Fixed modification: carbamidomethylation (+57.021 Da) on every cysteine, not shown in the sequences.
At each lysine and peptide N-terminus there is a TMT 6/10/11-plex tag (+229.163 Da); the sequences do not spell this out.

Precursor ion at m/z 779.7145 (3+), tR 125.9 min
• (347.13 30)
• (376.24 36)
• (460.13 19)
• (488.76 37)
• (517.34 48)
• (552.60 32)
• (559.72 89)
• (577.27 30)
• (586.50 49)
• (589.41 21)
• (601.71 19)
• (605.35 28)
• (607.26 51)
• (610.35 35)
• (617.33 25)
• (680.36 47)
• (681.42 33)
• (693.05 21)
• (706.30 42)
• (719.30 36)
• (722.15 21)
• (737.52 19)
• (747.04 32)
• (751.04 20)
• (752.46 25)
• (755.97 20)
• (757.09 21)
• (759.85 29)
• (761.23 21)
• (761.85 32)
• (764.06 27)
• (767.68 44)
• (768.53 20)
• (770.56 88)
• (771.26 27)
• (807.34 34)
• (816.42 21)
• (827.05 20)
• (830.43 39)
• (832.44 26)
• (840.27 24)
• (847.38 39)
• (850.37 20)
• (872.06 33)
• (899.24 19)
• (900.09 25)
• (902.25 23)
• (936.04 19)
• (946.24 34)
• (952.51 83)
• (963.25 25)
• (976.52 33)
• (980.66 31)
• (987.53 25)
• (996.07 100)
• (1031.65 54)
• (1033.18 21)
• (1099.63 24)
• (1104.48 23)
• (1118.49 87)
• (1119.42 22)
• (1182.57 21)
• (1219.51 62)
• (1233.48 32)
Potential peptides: {"DFLNQEGADPDSIEMVATR": "firm"}
Modifications: only the fixed ones | Molecular formula: C96[13C]4H158N25[15N]O36S | Intensity explained: 42% | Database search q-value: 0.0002 | From protein: Laminin subunit beta-2 (LAMB2, P55268) | Residues: 1521-1539 | Species: Homo sapiens | Order taken from the database: D1-L3, G7-A8, P10-S12, T18-R19
Fragment ions:
y3	347.13
y10++	559.72
y5	577.27
b3	605.35
b9++	610.35
y11++	617.33
y6	706.30
b4	719.30
b12++	759.85
b13-H2O++	807.34
b13++	816.42
b5	847.38
b14-H2O++	872.06
b15++	946.24
b6	976.52
b16++	996.07
b17++	1031.65
b8	1104.48
y10	1118.49
y10 iso1	1119.42
b9	1219.51
y11	1233.48

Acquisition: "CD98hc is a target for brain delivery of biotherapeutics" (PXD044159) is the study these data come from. The sample was prepared from Homo sapiens. Digestion was done with trypsin. Precursors were fragmented using CID; instrument: Orbitrap Fusion. Fragment tolerance: 0.5 m/z.